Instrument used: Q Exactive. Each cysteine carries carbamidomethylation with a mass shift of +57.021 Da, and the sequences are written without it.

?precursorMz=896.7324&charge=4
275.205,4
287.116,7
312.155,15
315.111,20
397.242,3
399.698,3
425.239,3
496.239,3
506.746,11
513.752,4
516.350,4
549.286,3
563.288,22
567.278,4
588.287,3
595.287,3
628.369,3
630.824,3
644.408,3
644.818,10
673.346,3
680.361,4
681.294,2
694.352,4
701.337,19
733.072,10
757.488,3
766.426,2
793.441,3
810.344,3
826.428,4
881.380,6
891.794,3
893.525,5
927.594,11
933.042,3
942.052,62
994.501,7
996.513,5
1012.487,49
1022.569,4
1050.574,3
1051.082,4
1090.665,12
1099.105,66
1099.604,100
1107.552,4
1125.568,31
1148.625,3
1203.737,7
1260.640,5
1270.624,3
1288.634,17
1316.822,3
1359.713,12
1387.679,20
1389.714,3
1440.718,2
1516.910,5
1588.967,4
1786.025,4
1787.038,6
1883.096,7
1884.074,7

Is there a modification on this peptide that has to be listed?
None to report.

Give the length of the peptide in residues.
32 amino acid residues.

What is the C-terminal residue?
It is lysine (K).

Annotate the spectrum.
  275.205 y2
  516.350 y4
  644.408 y5
  757.488 y6
  927.594 y8
  1090.665 y9
  1203.737 y10
  1316.822 y11
  1516.910 y13
  1786.025 y16
  893.525 y16++
  1883.096 y17
  942.052 y17++
  628.369 y17+++
  1050.574 y19++
  1099.105 y20++
  733.072 y20+++
  1148.625 y21++
  701.337 b6
  399.698 b7++
  1012.487 b9
  506.746 b9++
  1125.568 b10
  563.288 b10++
  1288.634 b11
  644.818 b11++
  1387.679 b12
  694.352 b12++
  933.042 y17-H2O++
  1107.552 b10-H2O
  1270.624 b11-H2O
  673.346 a6
  1260.640 a11
  1359.713 a12
  312.155 int. PVD
  315.111 int. PGC
  425.239 int. PVDI
  496.239 int. PPTAE
  567.278 int. PPTAEA
  1051.082 y19++ M+1
  1099.604 y20++ M+1
  1787.038 y16 M+1
  1884.074 y17 M+1

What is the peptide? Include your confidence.
* GCDRIVPVDIYVPGCPPTAEALLYGLLQLQKK (very strong)

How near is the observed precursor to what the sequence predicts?
Compared with the calculated m/z (896.7308), the error amounts to +1.7 ppm.

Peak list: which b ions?
b6, b7, b9, b10, b11 and b12.